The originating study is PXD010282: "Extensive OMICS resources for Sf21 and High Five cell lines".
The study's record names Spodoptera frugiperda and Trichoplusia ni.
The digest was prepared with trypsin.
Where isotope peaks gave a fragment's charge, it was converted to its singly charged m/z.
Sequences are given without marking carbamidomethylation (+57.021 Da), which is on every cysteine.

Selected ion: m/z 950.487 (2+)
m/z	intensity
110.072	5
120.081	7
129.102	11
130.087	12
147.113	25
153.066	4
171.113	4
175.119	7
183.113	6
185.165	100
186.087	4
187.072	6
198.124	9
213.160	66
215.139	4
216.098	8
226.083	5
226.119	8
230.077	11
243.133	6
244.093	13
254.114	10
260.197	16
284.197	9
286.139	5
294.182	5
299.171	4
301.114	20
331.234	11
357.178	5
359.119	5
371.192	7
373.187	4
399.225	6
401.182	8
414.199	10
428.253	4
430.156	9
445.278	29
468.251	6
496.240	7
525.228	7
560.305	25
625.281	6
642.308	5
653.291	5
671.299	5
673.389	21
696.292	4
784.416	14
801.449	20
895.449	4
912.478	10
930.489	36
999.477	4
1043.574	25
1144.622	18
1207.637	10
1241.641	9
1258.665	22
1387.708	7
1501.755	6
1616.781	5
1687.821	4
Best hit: LVADNENTLEQLDNAIK
Reliability: 99%
Modified residues: none
Elemental formula: C80H134N22O31
Matched intensity: 85%
Bonds covered: 15 of 16
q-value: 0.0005
Residues whose order the peaks leave open: L1-V2
Matched peaks:
110.072	5	none
120.081	7	none
129.102	11	y1-H2O
130.087	12	y1-NH3
147.113	25	y1
153.066	4	none
171.113	4	int(VA)
175.119	7	none
183.113	6	none
185.165	100	a2
186.087	4	int(NA)
187.072	6	int(AD)
198.124	9	none
213.160	66	b2
215.139	4	int(TL)
216.098	8	int(NT)
226.083	5	int(NE-H2O)
226.119	8	none
230.077	11	int(DN)
243.133	6	int(LE)
244.093	13	int(NE)
254.114	10	none
260.197	16	y2
284.197	9	b3
286.139	5	int(VAD)
294.182	5	none
299.171	4	int(NAI)
301.114	20	int(ADN)
331.234	11	y3
357.178	5	int(QLD)
359.119	5	int(DNE)
371.192	7	int(LEQ)
373.187	4	none
399.225	6	b4
401.182	8	none
414.199	10	int(LDNA)
428.253	4	y4-NH3
430.156	9	int(ADNE)
445.278	29	y4
468.251	6	none
496.240	7	b5-NH3
525.228	7	none
560.305	25	y5
625.281	6	b6-NH3
642.308	5	b6
653.291	5	none
671.299	5	none
673.389	21	y6
696.292	4	none
784.416	14	y7-NH3
801.449	20	y7
895.449	4	none
912.478	10	y8-H2O
930.489	36	y8
999.477	4	none
1043.574	25	y9
1144.622	18	y10
1207.637	10	none
1241.641	9	y11-NH3
1258.665	22	y11
1387.708	7	y12
1501.755	6	y13
1616.781	5	y14
1687.821	4	y15